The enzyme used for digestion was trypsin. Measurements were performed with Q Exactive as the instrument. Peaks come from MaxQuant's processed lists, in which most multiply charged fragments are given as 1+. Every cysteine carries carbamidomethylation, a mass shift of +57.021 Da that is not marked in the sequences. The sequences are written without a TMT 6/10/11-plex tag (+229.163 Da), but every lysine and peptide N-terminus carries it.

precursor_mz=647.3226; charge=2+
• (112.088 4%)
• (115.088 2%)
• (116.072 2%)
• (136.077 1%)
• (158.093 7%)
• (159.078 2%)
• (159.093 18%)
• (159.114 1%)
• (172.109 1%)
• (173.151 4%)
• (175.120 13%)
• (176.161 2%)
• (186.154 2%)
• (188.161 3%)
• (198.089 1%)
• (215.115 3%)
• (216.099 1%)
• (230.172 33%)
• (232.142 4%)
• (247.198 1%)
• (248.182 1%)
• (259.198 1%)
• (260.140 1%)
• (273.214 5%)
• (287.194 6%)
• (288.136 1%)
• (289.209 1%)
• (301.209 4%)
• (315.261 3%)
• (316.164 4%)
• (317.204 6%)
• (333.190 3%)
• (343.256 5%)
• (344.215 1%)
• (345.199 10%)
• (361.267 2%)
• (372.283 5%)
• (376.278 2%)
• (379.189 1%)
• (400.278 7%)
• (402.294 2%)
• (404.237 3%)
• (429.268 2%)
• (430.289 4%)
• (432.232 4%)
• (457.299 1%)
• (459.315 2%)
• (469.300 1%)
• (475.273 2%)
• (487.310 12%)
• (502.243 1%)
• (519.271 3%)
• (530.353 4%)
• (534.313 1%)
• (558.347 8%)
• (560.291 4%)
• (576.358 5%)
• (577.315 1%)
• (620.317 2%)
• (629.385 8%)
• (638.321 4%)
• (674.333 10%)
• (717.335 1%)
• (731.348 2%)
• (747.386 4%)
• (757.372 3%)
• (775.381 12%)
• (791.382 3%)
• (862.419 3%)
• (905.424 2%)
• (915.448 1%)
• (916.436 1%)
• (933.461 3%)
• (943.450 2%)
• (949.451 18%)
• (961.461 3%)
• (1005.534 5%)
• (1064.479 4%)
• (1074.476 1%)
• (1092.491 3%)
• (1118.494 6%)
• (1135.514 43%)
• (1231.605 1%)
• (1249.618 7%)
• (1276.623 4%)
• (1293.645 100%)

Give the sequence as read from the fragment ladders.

The 2+ precursor at m/z 647.3226 corresponds to a neutral mass of 1292.631 Da.

y series read C-terminus first; origin at water plus a proton (19.018):
y1 175.120: +156.102 = R
y2 232.142: +57.022 = G
y3 333.190: +101.048 = T
y4 519.271: +186.081 = W
y5 620.317: +101.046 = T
y7 791.382: +171.065 = a mass that would fit G + N
y8 862.419: +71.037 = A
y9 949.451: +87.032 = S
Taking the last y ion from MH+ leaves 344.19 = D with the terminal +229.16

b ions read from the N-terminal end; the starting point is a proton (1.007):
b1 345.199: +344.192 = D with the terminal +229.16
b2 432.232: +87.033 = S
b 560.291: +128.059 = a mass that would fit Q, or A + G
b 674.333: +114.042 = N
b 775.381: +101.048 = T
b 961.461: +186.080 = W
From the final b ion to the whole peptide (MH+ minus water): 314.17 = residues left unassigned

The complement of y 791.382 lies 57.03 from b 560.291: G

It matches DSAGNTWTGR, which is 1292.631 Da by calculation.

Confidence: 0.99
Fragment ions: imm. R-17 = 112.088, y1-17 = 158.093, imm. W = 159.093, y1 = 175.120, internal-SAG-18 = 198.089, y2-17 = 215.115, internal-SAG = 216.099, tag ion = 230.172, y2 = 232.142, y3-17 = 316.164, a1 = 317.204, y3 = 333.190, b1 = 345.199, a2 = 404.237, b2 = 432.232, a3 = 475.273, y4-17 = 502.243, y4 = 519.271, b4 = 560.291, y5 = 620.317, precursor-18(2+) = 638.321, b5 = 674.333, y6-17 = 717.335, a6 = 747.386, b6-18 = 757.372, b6 = 775.381, y7 = 791.382, y8 = 862.419, a7 = 933.461, b7-18 = 943.450, y9 = 949.451, b7 = 961.461, precursor = 1293.645